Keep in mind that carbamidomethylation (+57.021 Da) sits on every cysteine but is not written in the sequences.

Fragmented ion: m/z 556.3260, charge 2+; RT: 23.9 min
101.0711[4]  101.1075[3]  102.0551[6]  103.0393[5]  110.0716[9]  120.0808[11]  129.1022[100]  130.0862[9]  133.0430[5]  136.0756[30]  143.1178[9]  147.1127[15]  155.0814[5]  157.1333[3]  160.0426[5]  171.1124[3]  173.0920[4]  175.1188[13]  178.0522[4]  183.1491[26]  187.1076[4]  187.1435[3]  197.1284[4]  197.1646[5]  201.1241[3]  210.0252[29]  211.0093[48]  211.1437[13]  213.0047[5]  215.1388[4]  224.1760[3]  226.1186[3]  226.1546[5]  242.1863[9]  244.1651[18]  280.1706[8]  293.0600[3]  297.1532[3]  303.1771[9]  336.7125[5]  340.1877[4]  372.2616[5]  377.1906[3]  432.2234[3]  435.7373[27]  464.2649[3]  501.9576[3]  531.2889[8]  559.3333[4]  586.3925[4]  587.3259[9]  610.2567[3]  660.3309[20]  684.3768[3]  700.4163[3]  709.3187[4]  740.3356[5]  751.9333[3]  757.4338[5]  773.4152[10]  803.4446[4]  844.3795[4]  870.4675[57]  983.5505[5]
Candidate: KLPIEVEQR
Conf.: 50%
Not ruled out: KLPLEVEQR 50%
Observed mass: 1110.637 Da
Ions assigned (top candidate): 175.1188: y1; 303.1771: y2; 432.2234: y3; 531.2889: y4; 660.3309: y5; 773.4152: y6; 870.4675: y7; 435.7373: y7(2+); 983.5505: y8; 242.1863: b2; 224.1760: b2-H2O; 101.1075: a1; 340.1877: PIE internal; 101.0711: immonium Q; 102.0551: immonium E

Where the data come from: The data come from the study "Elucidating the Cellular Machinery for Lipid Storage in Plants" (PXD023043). This sample is of Nicotiana benthamiana origin. The sample: material: leaf GFP affinity capture eluate; extract: GFP-Trap pull-down, in-gel trypsin digest. Protease: trypsin. Run on Q Exactive.